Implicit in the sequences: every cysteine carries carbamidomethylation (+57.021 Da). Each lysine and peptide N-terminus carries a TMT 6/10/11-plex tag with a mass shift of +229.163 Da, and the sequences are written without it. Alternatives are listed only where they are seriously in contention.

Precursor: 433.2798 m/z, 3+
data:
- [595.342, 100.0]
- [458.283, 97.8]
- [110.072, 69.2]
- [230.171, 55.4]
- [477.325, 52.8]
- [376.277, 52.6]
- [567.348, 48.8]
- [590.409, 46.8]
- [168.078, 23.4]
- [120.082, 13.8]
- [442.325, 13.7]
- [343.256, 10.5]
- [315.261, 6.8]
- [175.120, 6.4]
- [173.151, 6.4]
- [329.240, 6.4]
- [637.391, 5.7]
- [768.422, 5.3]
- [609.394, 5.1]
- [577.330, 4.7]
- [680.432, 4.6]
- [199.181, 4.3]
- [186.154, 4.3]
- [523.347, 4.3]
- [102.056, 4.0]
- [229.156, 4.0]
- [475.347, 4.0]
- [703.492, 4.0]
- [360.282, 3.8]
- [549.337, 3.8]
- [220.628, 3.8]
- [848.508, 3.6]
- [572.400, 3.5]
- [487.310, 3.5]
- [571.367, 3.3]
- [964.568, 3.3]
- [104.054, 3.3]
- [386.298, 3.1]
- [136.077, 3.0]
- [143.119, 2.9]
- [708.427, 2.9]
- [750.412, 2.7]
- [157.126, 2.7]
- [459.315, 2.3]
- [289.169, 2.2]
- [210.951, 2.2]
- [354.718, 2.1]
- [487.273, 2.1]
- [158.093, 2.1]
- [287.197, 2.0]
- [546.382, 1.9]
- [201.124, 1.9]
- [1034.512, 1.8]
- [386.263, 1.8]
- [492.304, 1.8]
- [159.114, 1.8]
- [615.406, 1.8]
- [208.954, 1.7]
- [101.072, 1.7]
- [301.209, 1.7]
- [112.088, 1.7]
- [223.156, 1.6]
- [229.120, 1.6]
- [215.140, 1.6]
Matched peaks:
y1	376.277
y2	477.325
y3	590.409
y4	703.492
b1	343.256
b2	458.283
b3	595.342
b4	708.427
b4++	354.718
y2-H2O	459.315
y3-H2O	572.400
y3-NH3++	287.197
b3-H2O	577.330
b3-H2O++	289.169
a1	315.261
a3	567.348
a4	680.432
int LT	215.140
immonium H	110.072
tag ion	230.171
Interpretation: IDHILTK
Estimated confidence: 0.99
Formula: C54[13C]8H106N12[15N]2O15
Calculated monoisotopic mass: 1296.8171 Da
Mass error: +0.3 ppm
Share of listed intensity explained: 76%
Bonds covered: 6 of 6
From protein: Class I SAM-dependent methyltransferase (H16_A2803, Q0K7Y9)
Protein positions: 163-169
Organism: Cupriavidus necator
Precursor neutral mass: 1296.818 Da
Order not fixed by the main ion series: none

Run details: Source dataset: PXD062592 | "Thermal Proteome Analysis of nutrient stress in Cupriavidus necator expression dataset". The specimen is from Cupriavidus necator H16. The sample: strain: H16; material: cells. The digest was prepared with trypsin. Instrument used: Q Exactive. The peak lists were processed by MaxQuant, which moves fragments of known charge to their 1+ m/z.